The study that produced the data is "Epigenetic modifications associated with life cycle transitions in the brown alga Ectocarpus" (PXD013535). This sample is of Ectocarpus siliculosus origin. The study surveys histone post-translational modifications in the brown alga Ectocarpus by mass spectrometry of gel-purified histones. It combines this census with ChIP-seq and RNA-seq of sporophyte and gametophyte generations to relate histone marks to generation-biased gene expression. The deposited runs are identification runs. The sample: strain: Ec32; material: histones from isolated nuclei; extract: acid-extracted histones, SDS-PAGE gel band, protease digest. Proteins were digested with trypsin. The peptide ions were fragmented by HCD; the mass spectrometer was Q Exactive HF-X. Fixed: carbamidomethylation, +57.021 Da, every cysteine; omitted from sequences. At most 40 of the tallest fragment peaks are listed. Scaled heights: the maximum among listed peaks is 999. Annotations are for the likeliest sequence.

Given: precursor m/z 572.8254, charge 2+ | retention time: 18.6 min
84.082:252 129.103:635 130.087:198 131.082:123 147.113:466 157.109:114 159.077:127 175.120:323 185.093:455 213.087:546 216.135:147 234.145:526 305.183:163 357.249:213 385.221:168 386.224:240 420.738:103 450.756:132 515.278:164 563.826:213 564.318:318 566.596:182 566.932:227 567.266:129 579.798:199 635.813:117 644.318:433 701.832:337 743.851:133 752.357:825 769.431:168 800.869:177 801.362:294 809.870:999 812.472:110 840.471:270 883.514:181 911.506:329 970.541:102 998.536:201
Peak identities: 147.11 y1 +K, 234.15 y2 +S, 305.18 y3 +A, 769.43 b8, 385.22 b8^2+, 840.47 b9 +A, 420.74 b9^2+, 911.51 b10 +A, 998.54 b11 +S, 129.10 y1-H2O, 130.09 y1-NH3, 216.14 y2-H2O, 970.54 y11-H2O, 812.47 a9, 883.51 a10, 563.83 precursor-H2O^2+, 564.32 precursor-NH3^2+, 84.08 immonium K-NH3
Likeliest peptide: RVAQVTGGAASK (prob. 0.85)
Monoisotopic mass: 1143.6360 Da
Error: +0.2 ppm
Share of listed intensity explained: 41%
Protein's organism: Ectocarpus siliculosus
Neutral mass: 1143.636 Da
Specificity: one end was not made by the enzyme
Order not fixed by the main ion series: R1-G8